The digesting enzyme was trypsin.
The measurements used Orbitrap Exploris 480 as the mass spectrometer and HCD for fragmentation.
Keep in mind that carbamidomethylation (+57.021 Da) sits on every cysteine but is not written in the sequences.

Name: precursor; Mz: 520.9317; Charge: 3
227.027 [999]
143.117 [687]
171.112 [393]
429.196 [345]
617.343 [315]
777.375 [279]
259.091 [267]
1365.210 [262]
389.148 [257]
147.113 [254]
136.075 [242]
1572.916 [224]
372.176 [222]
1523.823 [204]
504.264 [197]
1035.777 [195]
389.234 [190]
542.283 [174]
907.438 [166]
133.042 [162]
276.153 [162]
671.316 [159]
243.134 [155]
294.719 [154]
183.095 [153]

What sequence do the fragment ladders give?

A precursor at m/z 520.9317 with charge 3+ means a neutral mass of 1559.773 Da.

Beginning at water plus a proton (19.018), read the y ions from the C-terminus:
y1 147.113: +128.095 = K
y2 276.153: +129.040 = E
y3 389.234: +113.081 = L/I
y4 504.264: +115.030 = D
y5 617.343: +113.079 = L/I
y6 777.375: +160.032 = C(+57.02)
Last y -> MH+ (whole peptide): 783.41 = unidentified residues

Take a proton (1.007) as the start and read the b series from the N-terminus:
b2 171.112: +170.105 = tentatively A + V, or G + L/I, order unknown
b4 429.196: +258.084 = possibly E + E
b5 542.283: +113.087 = L/I

The complement of y 777.375 lies 242.13 from b 542.283: tentatively E + L/I, or K + N, order unknown

What the steps support is [170.105][258.084]L[242.13]CLDLEK; they leave the rest open. Leu and Ile weigh the same, so both are written L.

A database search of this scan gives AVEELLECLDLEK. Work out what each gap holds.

AV accounts for the 170.105 gap (calc. 170.106).
EE accounts for the 258.084 gap (calc. 258.085).
LE accounts for the 242.13 gap (calc. 242.127).
Peptide mass: 1559.775 Da (calculated).

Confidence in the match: firm
Fragment annotation: a2 143.12; b2 171.11; b4 429.20; y5 617.34; y6 777.38; int(EE) 259.09; int(CLD) 389.15; y1 147.11; int(EEL) 372.18; y4 504.26; y3 389.23; b5 542.28; imm(C(cam)) 133.04; y2 276.15; int(EL) 243.13